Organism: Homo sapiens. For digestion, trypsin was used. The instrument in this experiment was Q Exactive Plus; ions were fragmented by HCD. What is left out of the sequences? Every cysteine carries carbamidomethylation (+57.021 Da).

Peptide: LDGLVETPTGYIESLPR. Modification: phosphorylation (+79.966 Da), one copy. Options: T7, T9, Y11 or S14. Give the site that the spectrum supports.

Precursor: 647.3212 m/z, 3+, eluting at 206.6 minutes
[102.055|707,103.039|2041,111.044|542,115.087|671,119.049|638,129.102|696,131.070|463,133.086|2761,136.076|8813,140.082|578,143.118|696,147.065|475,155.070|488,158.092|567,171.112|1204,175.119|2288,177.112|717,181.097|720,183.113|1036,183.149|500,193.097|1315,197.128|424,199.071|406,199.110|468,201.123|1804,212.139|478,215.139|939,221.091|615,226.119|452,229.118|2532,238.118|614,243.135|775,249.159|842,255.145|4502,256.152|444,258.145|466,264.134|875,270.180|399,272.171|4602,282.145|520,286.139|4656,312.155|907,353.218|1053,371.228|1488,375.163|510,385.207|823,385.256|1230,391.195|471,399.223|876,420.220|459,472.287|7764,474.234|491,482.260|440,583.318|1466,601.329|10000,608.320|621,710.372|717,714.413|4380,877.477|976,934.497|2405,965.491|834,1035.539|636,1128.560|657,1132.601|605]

So it is T7: LDGLVET[+79.9663]PTGYIESLPR. T7, not T9, is consistent with y9 at 1035.539 and y10 at 1132.601. Checked against y7 at 877.477, y8 at 934.497 and y9 at 1035.539: T7 fits, no fit for Y11. Ion(s) y4 at 472.287, y5 at 601.329 and y6 at 714.413: match for T7, no match for S14.

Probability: 0.99
Identified fragments: {"102.06": "imm(E)", "136.08": "imm(Y)", "143.12": "internal-GL-CO", "158.09": "y1-NH3", "171.11": "internal-GL", "175.12": "y1", "193.10": "internal-GY-CO", "201.12": "a2", "215.14": "internal-IE-CO", "221.09": "internal-GY", "229.12": "b2", "243.14": "internal-IE", "255.15": "y2-NH3", "258.15": "a3", "270.18": "internal-GLV", "272.17": "y2", "286.14": "b3", "371.23": "a4", "385.21": "internal-DGLV", "385.26": "y3", "399.22": "b4", "472.29": "y4", "583.32": "y5-H2O", "601.33": "y5", "608.32": "y11-H3PO4++", "710.37": "b7-H3PO4", "714.41": "y6", "877.48": "y7", "934.50": "y8", "965.49": "b10-H3PO4", "1035.54": "y9", "1128.56": "b11-H3PO4", "1132.60": "y10"}